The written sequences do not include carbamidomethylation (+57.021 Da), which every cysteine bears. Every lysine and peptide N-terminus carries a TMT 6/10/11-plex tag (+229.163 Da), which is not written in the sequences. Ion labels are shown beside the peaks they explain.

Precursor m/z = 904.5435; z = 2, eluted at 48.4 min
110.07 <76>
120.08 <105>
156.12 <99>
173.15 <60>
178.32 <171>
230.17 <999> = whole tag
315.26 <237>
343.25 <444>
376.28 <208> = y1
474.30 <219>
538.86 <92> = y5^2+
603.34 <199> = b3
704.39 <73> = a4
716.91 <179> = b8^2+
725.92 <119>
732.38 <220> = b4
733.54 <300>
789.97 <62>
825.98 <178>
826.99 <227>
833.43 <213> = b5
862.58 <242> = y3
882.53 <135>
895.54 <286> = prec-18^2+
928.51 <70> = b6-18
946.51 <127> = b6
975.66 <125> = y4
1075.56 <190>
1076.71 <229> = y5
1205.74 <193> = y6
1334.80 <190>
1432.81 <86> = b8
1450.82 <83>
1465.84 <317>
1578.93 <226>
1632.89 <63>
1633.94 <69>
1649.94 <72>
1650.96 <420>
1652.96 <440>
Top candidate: MELETIKEK
Match probability: 90%
Modifications: only the fixed ones
Chemical formula: C72[13C]12H145N14[15N]3O23S
Monoisotopic mass: 1807.0734 Da
Bond coverage: 5 of 8
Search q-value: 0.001
Organism: Homo sapiens
Observed mass: 1807.072 Da

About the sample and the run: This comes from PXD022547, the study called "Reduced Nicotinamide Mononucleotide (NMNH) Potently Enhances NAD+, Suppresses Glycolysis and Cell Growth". Organism of origin: Homo sapiens. Conditions of this sample: material: cultured cells. Cleavage enzyme: trypsin. The fragmentation method was HCD, and the measurements were made on Orbitrap Fusion Lumos.